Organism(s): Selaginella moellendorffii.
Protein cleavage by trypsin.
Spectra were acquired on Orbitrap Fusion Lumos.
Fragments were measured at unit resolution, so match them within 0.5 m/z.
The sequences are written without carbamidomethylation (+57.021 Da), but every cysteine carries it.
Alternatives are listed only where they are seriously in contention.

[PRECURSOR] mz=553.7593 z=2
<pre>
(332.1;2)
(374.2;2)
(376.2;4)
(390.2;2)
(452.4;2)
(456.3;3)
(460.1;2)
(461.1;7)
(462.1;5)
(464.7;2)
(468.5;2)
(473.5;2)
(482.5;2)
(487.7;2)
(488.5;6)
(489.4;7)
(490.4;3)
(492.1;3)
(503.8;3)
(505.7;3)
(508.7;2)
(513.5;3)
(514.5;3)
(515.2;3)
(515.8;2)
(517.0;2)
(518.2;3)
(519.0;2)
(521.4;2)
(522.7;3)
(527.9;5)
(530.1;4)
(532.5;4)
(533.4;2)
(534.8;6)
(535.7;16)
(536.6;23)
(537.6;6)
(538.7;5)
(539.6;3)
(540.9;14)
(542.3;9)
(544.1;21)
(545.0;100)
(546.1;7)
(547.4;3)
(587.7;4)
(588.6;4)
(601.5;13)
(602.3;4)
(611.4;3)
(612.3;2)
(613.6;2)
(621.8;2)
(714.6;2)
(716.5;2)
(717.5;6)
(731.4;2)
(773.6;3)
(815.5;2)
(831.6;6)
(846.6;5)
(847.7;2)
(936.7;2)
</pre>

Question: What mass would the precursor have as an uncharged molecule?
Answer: Neutral mass: 1105.504 Da; formula: (m/z − 1.00728) × 2.

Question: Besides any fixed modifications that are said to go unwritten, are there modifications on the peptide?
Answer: None to report.

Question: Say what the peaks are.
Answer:
* 376.2 = y3 +TQK
* 601.5 = y5 +PQ
* 374.2 = b3-NH3
* 815.5 = b7-NH3
* 545.0 = parent-H2O++
* 602.3 = y5 13C

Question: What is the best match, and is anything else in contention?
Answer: QFDDPQTQK
Estimated confidence: 0.98

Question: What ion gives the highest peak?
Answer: m/z 545.0: parent-H2O++, the whole peptide after loss of water.

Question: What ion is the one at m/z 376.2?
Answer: The ion observed at m/z 376.2 is y3. It represents the last 3 residues (TQK), charge 1+.

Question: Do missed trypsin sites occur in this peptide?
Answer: There are none.

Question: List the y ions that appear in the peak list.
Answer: y3 and y5.